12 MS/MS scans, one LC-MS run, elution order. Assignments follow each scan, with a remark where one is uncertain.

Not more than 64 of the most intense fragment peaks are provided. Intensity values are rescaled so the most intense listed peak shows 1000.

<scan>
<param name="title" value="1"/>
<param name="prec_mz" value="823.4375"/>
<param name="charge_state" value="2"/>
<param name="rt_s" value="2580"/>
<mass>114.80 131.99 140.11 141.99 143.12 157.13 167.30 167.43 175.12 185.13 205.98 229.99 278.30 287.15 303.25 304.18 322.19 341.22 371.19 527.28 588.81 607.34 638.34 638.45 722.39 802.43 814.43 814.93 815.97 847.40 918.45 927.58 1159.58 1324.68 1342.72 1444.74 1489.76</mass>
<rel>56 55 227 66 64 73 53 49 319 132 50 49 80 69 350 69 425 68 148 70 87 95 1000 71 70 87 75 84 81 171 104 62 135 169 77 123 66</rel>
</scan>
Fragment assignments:
- 157.13: a2
- 175.12: y1
- 185.13: b2
- 304.18: y2-H2O
- 322.19: y2
- 341.22: internal VGK[Propionyl]
- 371.19: b4
- 527.28: b6
- 588.81: y10²⁺
- 607.34: y4
- 638.34: y11²⁺
- 814.43: prec-H2O²⁺
- 814.93: prec-NH3²⁺
- 847.40: y7-NH3
- 918.45: y8-NH3
- 1159.58: y10-NH3
- 1324.68: b13
- 1444.74: y13-NH3
Likeliest peptide: LAADVGK[Propionyl]AGAEREFR (0.90)
Modifications: propionylation on K7; Protein: ADP/ATP translocase 2 (SLC25A5, P05141); Protein positions: 141-155

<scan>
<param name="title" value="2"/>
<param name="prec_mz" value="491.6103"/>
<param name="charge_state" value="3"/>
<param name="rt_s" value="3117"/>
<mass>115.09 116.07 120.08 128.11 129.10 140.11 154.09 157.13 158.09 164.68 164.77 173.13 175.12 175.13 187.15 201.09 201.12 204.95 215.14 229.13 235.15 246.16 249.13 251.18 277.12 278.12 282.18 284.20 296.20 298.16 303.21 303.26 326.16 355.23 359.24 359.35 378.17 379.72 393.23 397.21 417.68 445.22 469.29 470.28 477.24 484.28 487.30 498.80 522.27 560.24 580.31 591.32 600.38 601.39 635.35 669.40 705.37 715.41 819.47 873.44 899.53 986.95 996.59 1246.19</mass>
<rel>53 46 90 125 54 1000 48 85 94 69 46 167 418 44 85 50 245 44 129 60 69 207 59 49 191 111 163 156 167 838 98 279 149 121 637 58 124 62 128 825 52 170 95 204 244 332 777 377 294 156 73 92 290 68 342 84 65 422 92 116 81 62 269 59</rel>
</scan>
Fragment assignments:
- 158.09: y1-NH3
- 173.13: a2
- 175.12: y1
- 201.12: b2
- 229.13: y2-NH3
- 246.16: y2
- 296.20: b3-H2O
- 355.23: internal IQL
- 359.24: y3
- 469.29: y4-H2O
- 470.28: y4-NH3
- 487.30: y4
- 560.24: internal M[Oxidation]PK[Lactyl]D
- 580.31: y9²⁺
- 600.38: y5
- 715.41: y6
- 873.44: b7
Likeliest peptide: VTIM[Oxidation]PK[Lactyl]DIQLAR (0.75)

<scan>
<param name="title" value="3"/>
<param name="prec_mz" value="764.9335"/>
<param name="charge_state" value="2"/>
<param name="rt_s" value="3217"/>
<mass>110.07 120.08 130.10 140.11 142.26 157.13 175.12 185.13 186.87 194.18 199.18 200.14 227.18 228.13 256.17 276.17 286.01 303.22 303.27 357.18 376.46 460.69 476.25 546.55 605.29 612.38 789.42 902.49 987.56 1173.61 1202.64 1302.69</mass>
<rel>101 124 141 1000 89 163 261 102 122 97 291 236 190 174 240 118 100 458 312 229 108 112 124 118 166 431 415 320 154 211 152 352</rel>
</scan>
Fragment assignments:
- 175.12: y1
- 199.18: a2
- 227.18: b2
- 276.17: y2
- 476.25: y4
- 605.29: y5
- 789.42: y6
- 902.49: y7
- 1302.69: y10
Likeliest peptide: ILTDK[Propionyl]LK[Propionyl]EAETR (0.90)
Modifications: propionylation on K5 and propionylation on K7; Protein: Tropomyosin alpha-3 chain (TPM3, P06753); Protein positions: 228-239

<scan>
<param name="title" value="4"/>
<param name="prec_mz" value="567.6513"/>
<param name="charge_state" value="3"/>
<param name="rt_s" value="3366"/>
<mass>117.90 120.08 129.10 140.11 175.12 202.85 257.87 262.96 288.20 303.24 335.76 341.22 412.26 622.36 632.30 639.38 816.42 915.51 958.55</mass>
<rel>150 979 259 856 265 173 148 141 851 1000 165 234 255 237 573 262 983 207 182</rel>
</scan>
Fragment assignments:
- 120.08: imm(F)
- 175.12: y1
- 288.20: y2
- 341.22: b3
- 412.26: b4
- 622.36: b6-NH3
- 632.30: y5
- 639.38: b6
- 816.42: y6
Likeliest peptide: K[Propionyl]GVAINFVK[Propionyl]NDDIR (0.45); or [Propionyl]-KGVAINFVK[Propionyl]NDDIR (0.35)
Too few site-determining ions to place the modification firmly.

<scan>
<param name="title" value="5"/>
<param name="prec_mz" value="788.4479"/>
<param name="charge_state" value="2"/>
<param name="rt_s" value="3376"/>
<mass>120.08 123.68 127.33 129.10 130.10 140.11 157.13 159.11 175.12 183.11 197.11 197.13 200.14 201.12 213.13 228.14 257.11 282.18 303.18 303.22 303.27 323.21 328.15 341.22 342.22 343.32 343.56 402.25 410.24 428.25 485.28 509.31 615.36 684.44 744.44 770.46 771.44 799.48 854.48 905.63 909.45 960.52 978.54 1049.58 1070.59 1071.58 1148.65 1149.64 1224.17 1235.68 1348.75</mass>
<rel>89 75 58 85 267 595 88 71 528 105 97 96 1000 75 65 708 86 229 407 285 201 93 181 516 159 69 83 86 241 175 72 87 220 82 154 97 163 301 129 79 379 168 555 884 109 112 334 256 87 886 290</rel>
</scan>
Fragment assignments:
- 175.12: y1
- 200.14: a2
- 228.14: b2
- 303.18: y3
- 323.21: b3-H2O
- 341.22: b3
- 402.25: y4
- 410.24: b4-H2O
- 428.25: b4
- 509.31: b5-H2O
- 615.36: y6
- 978.54: y8
- 1049.58: y9
- 1148.65: y10
- 1235.68: y11
Likeliest peptide: NLLSVAYK[Lactyl]NVVGAR (0.75)

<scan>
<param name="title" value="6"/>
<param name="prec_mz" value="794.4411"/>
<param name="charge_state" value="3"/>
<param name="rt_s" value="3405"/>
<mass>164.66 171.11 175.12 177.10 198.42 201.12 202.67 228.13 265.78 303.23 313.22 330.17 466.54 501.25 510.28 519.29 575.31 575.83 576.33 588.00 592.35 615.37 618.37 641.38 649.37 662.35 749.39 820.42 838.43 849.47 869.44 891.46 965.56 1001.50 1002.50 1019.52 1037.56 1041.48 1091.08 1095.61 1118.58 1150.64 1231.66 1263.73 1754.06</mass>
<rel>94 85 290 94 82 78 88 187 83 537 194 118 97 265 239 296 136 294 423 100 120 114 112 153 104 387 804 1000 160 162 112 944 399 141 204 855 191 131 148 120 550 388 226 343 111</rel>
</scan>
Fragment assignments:
- 175.12: y1
- 228.13: internal VQ
- 313.22: b2
- 330.17: internal SEL
- 501.25: y9-H2O²⁺
- 510.28: b10-H2O²⁺
- 519.29: b10²⁺
- 575.31: y4
- 575.83: b11²⁺
- 662.35: y5
- 749.39: y6
- 820.42: y7
- 891.46: y8
- 1001.50: y9-H2O
- 1002.50: y9-NH3
- 1019.52: y9
- 1037.56: b10
- 1118.58: y10
- 1150.64: b11
- 1231.66: y11
- 1263.73: b12
Likeliest peptide: K[Propionyl]KPAGPSVSELIVQAASSSK[Propionyl]ER (0.45); or KK[Propionyl]PAGPSVSELIVQAASSSK[Propionyl]ER (0.40)
Too few site-determining ions to place the modification firmly.
Protein: Histone H1.1 (H1-1, Q02539); Protein positions: 36-57

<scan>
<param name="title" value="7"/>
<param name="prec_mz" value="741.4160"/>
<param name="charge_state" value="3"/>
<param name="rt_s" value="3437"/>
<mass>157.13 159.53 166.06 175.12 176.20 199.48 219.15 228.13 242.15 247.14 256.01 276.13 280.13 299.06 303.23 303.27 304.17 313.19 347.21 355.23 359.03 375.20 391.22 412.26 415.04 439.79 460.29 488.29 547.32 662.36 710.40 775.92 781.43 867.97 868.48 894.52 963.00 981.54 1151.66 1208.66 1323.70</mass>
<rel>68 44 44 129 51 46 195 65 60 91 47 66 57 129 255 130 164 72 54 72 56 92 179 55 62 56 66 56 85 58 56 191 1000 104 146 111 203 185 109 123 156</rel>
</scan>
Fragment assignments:
- 175.12: y1
- 219.15: a2
- 228.13: internal GAV
- 242.15: internal K[Propionyl]G
- 247.14: b2
- 276.13: internal FGA
- 304.17: b3
- 347.21: a4
- 355.23: internal LK[Propionyl]G
- 375.20: b4
- 391.22: y6²⁺
- 412.26: internal K[Propionyl]GAV
- 460.29: y3
- 488.29: b5
- 547.32: y4
- 662.36: y12²⁺
- 775.92: y15²⁺
- 781.43: y6
- 867.97: y16²⁺
- 894.52: y7
- 981.54: y8
- 1151.66: y10
- 1208.66: y11
- 1323.70: y12
Likeliest peptide: VFGALK[Propionyl]GAVDGGLSIPHSTK[Propionyl]R (0.90)
Modifications: propionylation on K6 and propionylation on K20; Protein: Large ribosomal subunit protein uL18 (RPL5, P46777); Protein positions: 159-179

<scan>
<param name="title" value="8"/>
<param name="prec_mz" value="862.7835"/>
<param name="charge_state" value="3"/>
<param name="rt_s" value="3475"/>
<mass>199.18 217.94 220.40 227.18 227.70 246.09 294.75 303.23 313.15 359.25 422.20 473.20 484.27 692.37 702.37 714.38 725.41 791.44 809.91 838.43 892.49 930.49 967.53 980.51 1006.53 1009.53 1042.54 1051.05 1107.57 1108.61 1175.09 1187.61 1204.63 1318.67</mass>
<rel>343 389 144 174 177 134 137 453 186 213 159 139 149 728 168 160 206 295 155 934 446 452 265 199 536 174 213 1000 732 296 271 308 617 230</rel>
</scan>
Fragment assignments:
- 199.18: a2
- 227.18: b2
- 313.15: internal NPT
- 359.25: y2
- 484.27: b9²⁺
- 692.37: y5
- 725.41: b7
- 791.44: y6
- 892.49: y7
- 967.53: b9
- 1006.53: y8
- 1107.57: y9
- 1187.61: y10-NH3
- 1204.63: y10
- 1318.67: y11
Likeliest peptide: LIGDAAK[Propionyl]NQVAMNPTNTVFDAK[Propionyl]R (0.90)
Modifications: propionylation on K7 and propionylation on K22; Protein: Heat shock cognate 71 kDa protein (HSPA8, P11142); Protein positions: 50-72

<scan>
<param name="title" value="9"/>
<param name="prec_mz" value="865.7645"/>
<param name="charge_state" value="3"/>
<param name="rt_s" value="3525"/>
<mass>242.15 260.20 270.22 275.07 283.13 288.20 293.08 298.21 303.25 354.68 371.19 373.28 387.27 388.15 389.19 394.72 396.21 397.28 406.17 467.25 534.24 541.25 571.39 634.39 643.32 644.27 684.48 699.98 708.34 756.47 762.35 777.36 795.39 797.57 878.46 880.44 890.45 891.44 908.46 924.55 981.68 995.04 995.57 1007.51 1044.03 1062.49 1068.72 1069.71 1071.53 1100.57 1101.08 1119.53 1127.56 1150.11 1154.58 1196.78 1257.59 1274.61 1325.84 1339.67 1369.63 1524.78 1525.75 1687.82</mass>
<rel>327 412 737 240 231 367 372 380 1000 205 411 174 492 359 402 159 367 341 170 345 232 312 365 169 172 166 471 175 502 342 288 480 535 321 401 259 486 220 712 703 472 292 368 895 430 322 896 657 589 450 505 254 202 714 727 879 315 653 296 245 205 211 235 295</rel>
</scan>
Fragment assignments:
- 260.20: y2
- 354.68: b7²⁺
- 371.19: internal GEK[Propionyl]
- 373.28: y3
- 389.19: b8-H2O²⁺
- 634.39: y5
- 708.34: b7
- 777.36: b8-H2O
- 795.39: b8
- 878.46: y7
- 890.45: b9-H2O
- 891.44: b9-NH3
- 908.46: b9
- 1007.51: y8
- 1071.53: b10
- 1154.58: y9
- 1257.59: b12
- 1524.78: y12
- 1687.82: y13
Likeliest peptide: HNGTGGK[Propionyl]SIYGEK[Propionyl]FEDENFILK (0.90)
Modifications: propionylation on K7 and propionylation on K13; Protein: Peptidyl-prolyl cis-trans isomerase A (PPIA, P62937); Protein positions: 70-91

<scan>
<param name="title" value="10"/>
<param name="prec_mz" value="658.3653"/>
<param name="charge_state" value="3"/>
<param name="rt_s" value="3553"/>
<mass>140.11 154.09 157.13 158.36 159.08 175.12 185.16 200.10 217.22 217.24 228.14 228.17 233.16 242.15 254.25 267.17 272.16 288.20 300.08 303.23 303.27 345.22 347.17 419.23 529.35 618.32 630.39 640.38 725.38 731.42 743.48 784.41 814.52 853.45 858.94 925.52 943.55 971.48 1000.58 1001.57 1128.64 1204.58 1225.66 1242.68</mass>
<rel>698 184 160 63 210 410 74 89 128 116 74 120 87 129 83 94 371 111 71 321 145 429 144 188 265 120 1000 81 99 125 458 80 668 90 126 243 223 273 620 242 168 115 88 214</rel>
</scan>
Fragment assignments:
- 159.08: b2
- 175.12: y1
- 200.10: internal AQ
- 228.14: internal LN
- 242.15: internal QL
- 272.16: b3
- 288.20: y2
- 345.22: y3
- 347.17: internal FAQ
- 419.23: b4
- 529.35: y4
- 618.32: b6
- 630.39: y5
- 731.42: b7
- 743.48: y6
- 814.52: y7
- 943.55: y8
- 1000.58: y9
- 1128.64: y10
- 1225.66: y11-NH3
- 1242.68: y11
Likeliest peptide: SALFAQLNQGEAITK[Propionyl]GLR (0.90)
Modifications: propionylation on K15; Protein: Adenylyl cyclase-associated protein 2 (CAP2, P40123); Protein positions: 261-278

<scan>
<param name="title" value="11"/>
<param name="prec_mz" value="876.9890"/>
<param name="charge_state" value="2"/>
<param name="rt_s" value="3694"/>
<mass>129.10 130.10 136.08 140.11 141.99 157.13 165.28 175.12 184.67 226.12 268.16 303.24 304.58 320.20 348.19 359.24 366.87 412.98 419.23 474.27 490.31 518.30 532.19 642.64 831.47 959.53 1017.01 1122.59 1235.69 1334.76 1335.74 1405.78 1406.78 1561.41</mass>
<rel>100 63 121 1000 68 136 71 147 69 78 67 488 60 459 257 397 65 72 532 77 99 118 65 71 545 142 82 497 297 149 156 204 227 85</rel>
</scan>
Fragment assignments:
- 136.08: imm(Y)
- 157.13: a1
- 175.12: y1
- 226.12: internal QP
- 320.20: a2
- 348.19: b2
- 359.24: y2
- 419.23: b3
- 474.27: y3
- 490.31: a4
- 518.30: b4
- 831.47: y6
- 959.53: y7
- 1122.59: y8
- 1235.69: y9
- 1405.78: y11
- 1406.78: y11 iso1
Likeliest peptide: K[Propionyl]YAVLYQPLFDK[Propionyl]R (0.90)
Modifications: propionylation on K1 and propionylation on K12; Protein: Nucleosome assembly protein 1-like 1 (NAP1L1, P55209); Protein positions: 105-117

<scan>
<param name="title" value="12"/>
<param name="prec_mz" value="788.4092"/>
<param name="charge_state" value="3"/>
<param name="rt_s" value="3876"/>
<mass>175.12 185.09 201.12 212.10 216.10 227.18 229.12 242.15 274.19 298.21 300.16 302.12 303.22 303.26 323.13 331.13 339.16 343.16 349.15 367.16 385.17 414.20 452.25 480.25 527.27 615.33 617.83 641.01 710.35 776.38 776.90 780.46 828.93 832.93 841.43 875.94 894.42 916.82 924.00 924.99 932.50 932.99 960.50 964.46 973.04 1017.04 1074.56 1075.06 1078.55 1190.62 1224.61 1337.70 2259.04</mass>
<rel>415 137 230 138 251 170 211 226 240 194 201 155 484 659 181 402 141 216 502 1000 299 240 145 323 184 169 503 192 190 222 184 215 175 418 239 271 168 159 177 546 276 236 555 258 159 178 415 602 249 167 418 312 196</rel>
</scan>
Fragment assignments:
- 175.12: y1
- 216.10: b2
- 300.16: internal DLA
- 331.13: b3
- 617.83: y10²⁺
- 776.38: y13²⁺
- 832.93: y14²⁺
- 894.42: y7
- 924.99: y15²⁺
- 960.50: y16²⁺
- 1017.04: y17²⁺
- 1074.56: y18²⁺
- 1075.06: y18²⁺ iso1
Likeliest peptide: SQDLAK[Propionyl]IMADIRAQYDELAR (0.40)

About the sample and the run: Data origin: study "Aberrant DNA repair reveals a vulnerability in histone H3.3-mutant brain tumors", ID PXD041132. The sample is from Homo sapiens. The study asks how pediatric glioma histone H3.3 mutations (K27M, G34R, G34V) affect histone modifications alongside aberrant DNA repair. U2OS cells expressing SNAP-tagged wild-type or mutant H3.3 were extracted, and histone bands were profiled for post-translational modifications by label-free LC-MS/MS, with solvent blanks included. Sample details: run type: blank. The enzyme used for digestion was trypsin. Run on Q Exactive HF, fragmented with HCD.